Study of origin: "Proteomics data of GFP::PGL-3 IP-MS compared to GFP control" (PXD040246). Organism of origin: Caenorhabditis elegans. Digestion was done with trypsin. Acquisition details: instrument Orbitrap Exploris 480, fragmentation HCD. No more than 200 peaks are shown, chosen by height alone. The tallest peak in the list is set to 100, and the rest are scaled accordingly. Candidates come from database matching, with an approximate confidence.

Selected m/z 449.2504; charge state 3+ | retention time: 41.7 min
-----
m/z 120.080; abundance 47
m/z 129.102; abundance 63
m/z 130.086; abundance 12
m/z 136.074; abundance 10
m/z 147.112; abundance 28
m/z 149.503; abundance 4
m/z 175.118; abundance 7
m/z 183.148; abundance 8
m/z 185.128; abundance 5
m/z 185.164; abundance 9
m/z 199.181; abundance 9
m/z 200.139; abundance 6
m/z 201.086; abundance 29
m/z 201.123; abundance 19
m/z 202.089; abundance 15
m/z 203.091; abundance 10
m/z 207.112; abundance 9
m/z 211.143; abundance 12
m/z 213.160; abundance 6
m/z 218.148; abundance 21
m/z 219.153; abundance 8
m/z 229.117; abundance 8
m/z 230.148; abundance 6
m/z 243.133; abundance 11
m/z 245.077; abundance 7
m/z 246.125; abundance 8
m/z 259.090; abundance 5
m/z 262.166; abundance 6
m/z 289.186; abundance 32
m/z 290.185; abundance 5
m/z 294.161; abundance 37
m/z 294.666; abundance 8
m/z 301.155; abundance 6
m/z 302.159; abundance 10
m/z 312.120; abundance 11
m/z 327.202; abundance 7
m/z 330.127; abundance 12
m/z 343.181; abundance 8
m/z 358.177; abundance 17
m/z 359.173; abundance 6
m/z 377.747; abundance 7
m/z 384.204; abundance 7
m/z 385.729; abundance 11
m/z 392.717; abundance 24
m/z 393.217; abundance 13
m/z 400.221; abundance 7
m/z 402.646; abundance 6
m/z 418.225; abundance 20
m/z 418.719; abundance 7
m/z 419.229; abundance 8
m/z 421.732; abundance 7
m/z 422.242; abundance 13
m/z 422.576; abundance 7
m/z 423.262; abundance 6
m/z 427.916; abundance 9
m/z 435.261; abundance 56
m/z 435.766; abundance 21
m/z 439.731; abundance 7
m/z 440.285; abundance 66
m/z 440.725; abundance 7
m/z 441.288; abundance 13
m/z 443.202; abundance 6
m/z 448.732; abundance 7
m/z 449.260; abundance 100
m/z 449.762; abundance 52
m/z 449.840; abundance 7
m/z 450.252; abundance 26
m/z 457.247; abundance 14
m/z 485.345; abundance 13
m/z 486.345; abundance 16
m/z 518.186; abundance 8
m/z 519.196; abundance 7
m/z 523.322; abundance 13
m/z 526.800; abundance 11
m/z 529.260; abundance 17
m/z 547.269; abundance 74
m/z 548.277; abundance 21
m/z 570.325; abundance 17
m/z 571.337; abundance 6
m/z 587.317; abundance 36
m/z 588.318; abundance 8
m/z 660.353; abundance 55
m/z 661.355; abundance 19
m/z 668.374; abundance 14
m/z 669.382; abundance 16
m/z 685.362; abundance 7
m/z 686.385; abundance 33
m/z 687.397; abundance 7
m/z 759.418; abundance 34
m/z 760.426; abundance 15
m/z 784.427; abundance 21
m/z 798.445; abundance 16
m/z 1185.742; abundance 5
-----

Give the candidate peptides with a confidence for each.
KTPLM[+15.9949]VLEEAAK (near certain, 99%)

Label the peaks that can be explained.
129.102 -> y1-H2O | 130.086 -> y1-NH3 | 147.112 -> y1 | 183.148 -> int. PL-CO | 185.164 -> int. VL-CO | 200.139 -> y2-H2O | 201.086 -> int. EA | 201.123 -> y2-NH3 | 211.143 -> int. PL | 213.160 -> int. VL | 218.148 -> y2 | 219.153 -> y2+i | 230.148 -> b2 | 243.133 -> int. LE | 259.090 -> int. EE | 289.186 -> y3 | 294.161 -> b5^2 | 294.666 -> b5^2+i | 327.202 -> b3 | 330.127 -> int. EEA | 358.177 -> int. PLM[+15.9949] | 400.221 -> y4-H2O | 418.225 -> y4 | 419.229 -> y4+i | 423.262 -> b4-NH3 | 427.916 -> precursor-CH4SO^3 | 440.285 -> b4 | 441.288 -> b4+i | 457.247 -> int. PLM[+15.9949]V | 523.322 -> b5-CH4SO | 529.260 -> y5-H2O | 547.269 -> y5 | 570.325 -> int. PLM[+15.9949]VL | 587.317 -> b5 | 588.318 -> b5+i | 660.353 -> y6 | 661.355 -> y6+i | 668.374 -> b6-H2O | 686.385 -> b6 | 759.418 -> y7 | 760.426 -> y7+i

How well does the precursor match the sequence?
Compared with the calculated m/z (449.2514), the error amounts to -2.2 ppm.